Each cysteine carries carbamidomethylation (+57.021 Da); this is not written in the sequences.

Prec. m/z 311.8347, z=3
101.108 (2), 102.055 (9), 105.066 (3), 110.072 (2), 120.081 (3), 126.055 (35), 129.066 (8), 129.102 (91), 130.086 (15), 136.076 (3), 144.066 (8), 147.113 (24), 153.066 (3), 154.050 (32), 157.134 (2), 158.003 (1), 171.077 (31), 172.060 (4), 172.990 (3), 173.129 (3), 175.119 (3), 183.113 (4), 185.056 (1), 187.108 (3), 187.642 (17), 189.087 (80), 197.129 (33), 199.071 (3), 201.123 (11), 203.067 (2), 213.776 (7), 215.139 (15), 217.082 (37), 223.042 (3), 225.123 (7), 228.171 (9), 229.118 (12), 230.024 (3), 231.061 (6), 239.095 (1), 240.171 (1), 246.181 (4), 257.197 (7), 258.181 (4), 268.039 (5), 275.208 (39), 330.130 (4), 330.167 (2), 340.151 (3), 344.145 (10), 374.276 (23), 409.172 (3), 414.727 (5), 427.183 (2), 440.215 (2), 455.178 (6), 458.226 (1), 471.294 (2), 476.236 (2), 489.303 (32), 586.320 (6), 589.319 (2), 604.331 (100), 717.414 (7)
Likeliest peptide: SEIDN[+0.9840]VKK
Certainty: 0.99
Close rivals: -
Theoretical neutral mass: 932.4815 Da | Precursor error: +0.8 ppm | Matched intensity: 69% | Backbone bonds with an ion: 6 of 7 | Protein match: Keratin, type II cytoskeletal 1 (KRT1, P04264) | Measured neutral mass: 932.482 Da
Peak identities: 147.113 is y1, 275.208 is y2, 374.276 is y3, 187.642 is y3^2, 489.303 is y4, 604.331 is y5, 717.414 is y6, 217.082 is b2, 330.167 is b3, 129.102 is y1-18, 130.086 is y1-17, 257.197 is y2-18, 258.181 is y2-17, 471.294 is y4-18, 586.320 is y5-18, 414.727 is y7-18^2, 199.071 is b2-18, 427.183 is b4-18, 189.087 is a2, 201.123 is int(ID-28), 203.067 is int(DN[+0.9840]-28), 228.171 is int(VK), 229.118 is int(ID), 231.061 is int(DN[+0.9840]), 330.130 is int(DN[+0.9840]V), 344.145 is int(IDN[+0.9840]), 458.226 is int(DN[+0.9840]VK), 101.108 is Imm-K, 102.055 is Imm-E

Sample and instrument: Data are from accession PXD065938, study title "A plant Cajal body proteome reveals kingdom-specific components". Organism(s): Nicotiana benthamiana. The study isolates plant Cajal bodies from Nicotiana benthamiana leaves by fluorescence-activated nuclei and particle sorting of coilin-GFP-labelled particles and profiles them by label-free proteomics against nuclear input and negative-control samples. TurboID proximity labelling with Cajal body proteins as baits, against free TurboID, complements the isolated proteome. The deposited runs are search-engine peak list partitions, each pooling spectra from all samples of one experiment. Experimental condition: material: leaf; extract: streptavidin-enriched biotinylated proteins; treatment: biotin labelling; method: Q Exactive HF, top7; pooled peak list. Enzymatic digestion was performed using trypsin. Fragments with a clear isotope pattern were recalculated as singly charged ions.